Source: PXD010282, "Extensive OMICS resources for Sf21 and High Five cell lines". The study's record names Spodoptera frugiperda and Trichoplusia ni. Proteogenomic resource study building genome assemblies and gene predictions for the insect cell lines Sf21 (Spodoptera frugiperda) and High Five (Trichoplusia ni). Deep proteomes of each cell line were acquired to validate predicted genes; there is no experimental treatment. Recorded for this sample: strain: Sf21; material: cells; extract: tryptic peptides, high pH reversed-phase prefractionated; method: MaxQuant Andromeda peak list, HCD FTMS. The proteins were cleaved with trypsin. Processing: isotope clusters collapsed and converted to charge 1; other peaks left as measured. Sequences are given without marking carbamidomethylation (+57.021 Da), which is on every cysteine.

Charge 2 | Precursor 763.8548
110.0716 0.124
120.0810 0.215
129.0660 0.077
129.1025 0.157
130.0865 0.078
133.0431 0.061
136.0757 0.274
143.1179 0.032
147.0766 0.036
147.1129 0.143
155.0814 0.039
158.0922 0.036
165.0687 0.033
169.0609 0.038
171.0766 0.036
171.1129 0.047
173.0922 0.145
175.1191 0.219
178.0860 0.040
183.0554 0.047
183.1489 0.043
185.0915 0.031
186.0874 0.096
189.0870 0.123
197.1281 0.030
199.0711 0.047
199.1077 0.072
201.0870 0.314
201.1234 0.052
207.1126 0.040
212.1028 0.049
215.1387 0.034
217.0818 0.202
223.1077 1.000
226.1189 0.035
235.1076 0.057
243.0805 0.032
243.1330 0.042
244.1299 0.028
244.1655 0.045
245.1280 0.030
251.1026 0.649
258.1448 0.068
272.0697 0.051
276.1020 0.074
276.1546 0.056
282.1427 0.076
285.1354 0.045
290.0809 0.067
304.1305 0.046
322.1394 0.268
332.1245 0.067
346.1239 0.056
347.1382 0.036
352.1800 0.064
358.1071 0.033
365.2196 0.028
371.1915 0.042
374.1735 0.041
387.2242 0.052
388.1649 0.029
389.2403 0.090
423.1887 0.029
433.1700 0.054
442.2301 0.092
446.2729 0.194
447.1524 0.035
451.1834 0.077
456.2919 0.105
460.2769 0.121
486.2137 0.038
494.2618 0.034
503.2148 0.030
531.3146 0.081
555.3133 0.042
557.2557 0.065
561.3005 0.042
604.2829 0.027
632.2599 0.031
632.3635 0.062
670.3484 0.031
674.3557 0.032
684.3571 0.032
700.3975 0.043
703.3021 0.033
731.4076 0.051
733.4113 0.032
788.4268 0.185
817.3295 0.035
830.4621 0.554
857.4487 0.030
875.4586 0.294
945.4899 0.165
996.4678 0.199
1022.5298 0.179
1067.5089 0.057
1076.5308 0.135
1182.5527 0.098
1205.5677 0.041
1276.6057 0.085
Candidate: SYAEMDPTTAALEK
Confidence in the match: very strong, 99%
PTMs: none | Calculated mass: 1525.6970 Da | Precursor error: -1.3 ppm | Explained intensity: 55% | Cleavages seen: 12 of 13 | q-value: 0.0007 | Neutral mass: 1525.695 Da | Order not fixed by the main ion series: S1-Y2
Peaks accounted for:
147.1129  y1
276.1546  y2
389.2403  y3
460.2769  y4
531.3146  y5
632.3635  y6
733.4113  y7
830.4621  y8
945.4899  y9
1076.5308  y10
1205.5677  y11
1276.6057  y12
251.1026  b2
322.1394  b3
451.1834  b4
129.1025  y1-H2O
130.0865  y1-NH3
258.1448  y2-H2O
304.1305  b3-H2O
433.1700  b4-H2O
223.1077  a2
423.1887  a4
155.0814  int(TA-H2O)
171.1129  int(PT-CO)
173.0922  int(TA)
199.1077  int(PT)
201.0870  int(AE)
207.1126  int(YA-CO)
215.1387  int(LE-CO)
226.1189  int(TAA-H2O)
235.1076  int(YA)
243.1330  int(LE)
244.1299  int(TAA)
371.1915  int(PTTA)
442.2301  int(PTTAA)
447.1524  int(AEMD)
555.3133  int(PTTAAL)
136.0757  imm. Y